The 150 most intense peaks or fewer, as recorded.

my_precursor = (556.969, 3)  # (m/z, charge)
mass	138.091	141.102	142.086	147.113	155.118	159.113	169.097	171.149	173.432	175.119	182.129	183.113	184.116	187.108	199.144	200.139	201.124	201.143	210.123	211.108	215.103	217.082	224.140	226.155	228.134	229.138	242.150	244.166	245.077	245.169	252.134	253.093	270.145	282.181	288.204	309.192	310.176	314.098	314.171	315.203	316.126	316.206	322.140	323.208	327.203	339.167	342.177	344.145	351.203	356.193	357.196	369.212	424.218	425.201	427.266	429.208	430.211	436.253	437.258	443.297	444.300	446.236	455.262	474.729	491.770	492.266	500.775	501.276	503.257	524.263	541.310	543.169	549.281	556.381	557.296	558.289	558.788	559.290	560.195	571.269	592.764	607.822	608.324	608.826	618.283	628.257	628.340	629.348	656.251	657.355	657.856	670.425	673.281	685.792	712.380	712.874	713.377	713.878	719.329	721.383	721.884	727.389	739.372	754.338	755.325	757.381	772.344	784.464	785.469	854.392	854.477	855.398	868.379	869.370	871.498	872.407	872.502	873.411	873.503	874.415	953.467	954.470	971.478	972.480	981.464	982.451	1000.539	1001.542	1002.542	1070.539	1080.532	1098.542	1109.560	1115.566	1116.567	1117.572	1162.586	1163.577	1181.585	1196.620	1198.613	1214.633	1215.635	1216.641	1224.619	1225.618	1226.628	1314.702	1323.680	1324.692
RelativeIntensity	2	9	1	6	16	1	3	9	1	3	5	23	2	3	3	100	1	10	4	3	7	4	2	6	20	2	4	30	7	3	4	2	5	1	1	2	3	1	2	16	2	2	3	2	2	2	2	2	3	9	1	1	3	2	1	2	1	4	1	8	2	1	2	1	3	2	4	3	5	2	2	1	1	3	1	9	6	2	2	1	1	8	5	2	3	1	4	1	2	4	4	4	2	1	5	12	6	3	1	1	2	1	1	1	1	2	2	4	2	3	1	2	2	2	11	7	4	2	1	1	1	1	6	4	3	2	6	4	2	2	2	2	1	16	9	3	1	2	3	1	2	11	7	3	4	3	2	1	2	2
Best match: NIQVVDESNNLKAPK 99%
Mods: none; Calculated monoisotopic mass: 1667.8842 Da; Neutral mass: 1667.885 Da; Order taken from the database: N1-I2, N10-L11
Annotated peaks: y(1) +K (147.11), y(2) +P (244.17), y(3) +A (315.20), y(4) +K (443.30), y(6) +NL (670.43), y(7) +N (784.46), y(8) +S (871.50), y(8)^2+ (436.25), y(9) +E (1000.54), y(9)^2+ (500.78), y(10) +D (1115.57), y(11) +V (1214.63), y(11)^2+ (607.82), y(12)^2+ +V (657.36), y(13)^2+ +Q (721.38), b(2) +NI (228.13), b(3) +Q (356.19), b(4) +V (455.26), y(2)-18 (226.16), y(6)-17^2+ (327.20), y(8)-17 (854.48), y(9)-18^2+ (491.77), y(10)-17 (1098.54), y(10)-18^2+ (549.28), y(11)-18 (1196.62), y(13)-18^2+ (712.38), y(13)-17^2+ (712.87), b(2)-18 (210.12), b(2)-17 (211.11), b(3)-17 (339.17), b(9)-18 (981.46), b(9)-17 (982.45), a(2) (200.14), a(4) (427.27), internal-AP-28 (141.10), internal-AP (169.10), internal-VV-28 (171.15), internal-VD-28 (187.11), internal-VV (199.14), internal-VD (215.10), internal-ES (217.08), internal-IQ (242.15), internal-DE (245.08), internal-VVD (314.17), internal-SNN (316.13), internal-NNL (342.18), internal-VDE (344.15), internal-SNNL (429.21), a(2) isotope (201.14), b(2) isotope (229.14), y(2) isotope (245.17), y(3) isotope (316.21), b(3) isotope (357.20), internal-SNNL isotope (430.21), y(4) isotope (444.30), y(9)^2+ isotope (501.28), y(11)^2+ isotope (608.32), y(11)^2+ 2nd isotope (608.83), y(12)^2+ isotope (657.86), y(13)-17^2+ isotope (713.38), y(13)-17^2+ 2nd isotope (713.88), y(13)^2+ isotope (721.88), y(7) isotope (785.47), y(8) isotope (872.50), y(8) 2nd isotope (873.50), y(9) isotope (1001.54), y(9) 2nd isotope (1002.54), y(10) isotope (1116.57), y(10) 2nd isotope (1117.57), y(11) isotope (1215.64), y(11) 2nd isotope (1216.64)

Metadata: Peptides were produced with trypsin as the protease. Which instrument and fragmentation? Orbitrap Fusion and HCD.